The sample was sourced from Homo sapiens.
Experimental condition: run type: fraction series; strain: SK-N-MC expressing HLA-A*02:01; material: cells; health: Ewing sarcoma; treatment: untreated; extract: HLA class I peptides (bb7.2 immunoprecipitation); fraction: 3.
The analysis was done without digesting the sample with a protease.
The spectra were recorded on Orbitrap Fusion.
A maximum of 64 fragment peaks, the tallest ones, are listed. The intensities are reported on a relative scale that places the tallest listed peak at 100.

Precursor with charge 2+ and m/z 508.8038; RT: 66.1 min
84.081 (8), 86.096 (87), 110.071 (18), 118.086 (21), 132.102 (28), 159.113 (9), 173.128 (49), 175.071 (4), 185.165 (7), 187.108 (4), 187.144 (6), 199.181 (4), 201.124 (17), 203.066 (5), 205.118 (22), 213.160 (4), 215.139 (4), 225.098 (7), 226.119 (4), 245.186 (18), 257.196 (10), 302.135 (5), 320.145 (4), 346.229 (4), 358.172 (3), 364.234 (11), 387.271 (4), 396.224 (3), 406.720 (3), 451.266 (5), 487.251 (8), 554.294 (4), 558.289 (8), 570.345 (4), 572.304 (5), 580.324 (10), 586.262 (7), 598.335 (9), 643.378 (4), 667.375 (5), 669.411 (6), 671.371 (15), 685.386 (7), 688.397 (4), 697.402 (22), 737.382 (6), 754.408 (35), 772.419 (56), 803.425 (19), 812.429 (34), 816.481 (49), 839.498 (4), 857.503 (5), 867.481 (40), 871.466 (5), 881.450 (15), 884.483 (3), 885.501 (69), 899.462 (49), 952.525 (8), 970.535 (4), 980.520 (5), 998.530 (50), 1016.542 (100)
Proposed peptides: {"SIDKNITLL": 0.99}
PTMs: none | Monoisotopic mass: 1015.5914 Da | Intensity explained: 48% | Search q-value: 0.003 | Protein match: Disheveled-associated activator of morphogenesis 1 (DAAM1, Q9Y4D1) | Residues: 849-857
Fragment annotation:
  132.102 y1+
  245.186 y2+
  346.229 y3+
  816.481 y7+
  201.124 b2+
  558.289 b5+
  671.371 b6+
  772.419 b7+
  885.501 b8+
  754.408 b7-H2O+
  867.481 b8-H2O+
  173.128 a2+
  643.378 a6+
  857.503 a8+
  187.144 internal IT-CO
  215.139 internal IT
  358.172 internal DKN
  84.081 immonium K-NH3
  86.096 immonium L/I
Probably mixed in: LLHSFVDSV/2 at m/z 508.77, with y1+ 118.086, y2+ 205.118, y3+ 320.145, b3+ 364.234, b4+ 451.266, b5+ 598.335, b6+ 697.402, b7+ 812.429, b8+ 899.462